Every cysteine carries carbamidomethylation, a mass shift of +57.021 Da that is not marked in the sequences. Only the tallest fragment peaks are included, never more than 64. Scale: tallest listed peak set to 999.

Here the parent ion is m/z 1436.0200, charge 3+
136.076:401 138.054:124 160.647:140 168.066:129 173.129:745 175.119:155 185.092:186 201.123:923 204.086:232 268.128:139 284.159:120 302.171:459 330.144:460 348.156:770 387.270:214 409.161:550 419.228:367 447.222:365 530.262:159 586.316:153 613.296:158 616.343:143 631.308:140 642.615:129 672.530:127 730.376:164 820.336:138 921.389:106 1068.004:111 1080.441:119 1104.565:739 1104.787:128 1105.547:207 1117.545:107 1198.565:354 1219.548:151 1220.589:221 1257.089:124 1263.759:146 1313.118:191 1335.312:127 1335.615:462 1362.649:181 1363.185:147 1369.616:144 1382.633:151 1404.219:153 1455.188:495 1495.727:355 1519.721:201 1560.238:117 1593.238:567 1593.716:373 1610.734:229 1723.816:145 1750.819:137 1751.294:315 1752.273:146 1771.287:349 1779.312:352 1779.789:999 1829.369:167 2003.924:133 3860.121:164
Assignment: SLTPSYVGSNDFEN[Deamidated]AVLDYVICHLDLYDSQSSVNDVIR [favoured]; SLTPSYVGSNDFENAVLDYVICHLDLYDSQ[Deamidated]SSVNDVIR [outside chance]
Protein match: Mitochondria-eating protein (SPATA18, Q8TC71)
Residues: 360-397
Taxon: Homo sapiens
Fragment annotation (top candidate):
- 136.076: imm(Y)
- 173.129: a2
- 175.119: y1
- 185.092: PS internal
- 201.123: b2
- 284.159: b3-H2O
- 302.171: b3
- 387.270: y3
- 447.222: PSYV internal
- 616.343: y5
- 631.308: b6-H2O
- 730.376: b7-H2O
- 1104.565: y10
- 1198.565: y20^2
- 1335.615: y35^3
- 1382.633: y12
- 1455.188: y25^2
- 1495.727: y13
- 1519.721: y26^2
- 1593.238: y27^2
- 1593.716: y14-NH3
- 1610.734: y14
- 1723.816: y15
- 1751.294: y30^2
- 1771.287: y31-NH3^2
- 1779.789: y31^2
- 1829.369: y32^2
- 2003.924: y17-NH3

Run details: Organism(s): Homo sapiens. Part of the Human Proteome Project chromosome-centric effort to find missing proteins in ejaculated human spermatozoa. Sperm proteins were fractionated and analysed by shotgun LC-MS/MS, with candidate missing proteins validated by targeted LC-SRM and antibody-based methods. The sample: material: ejaculated spermatozoa. Digestion: trypsin. Frag. method: HCD.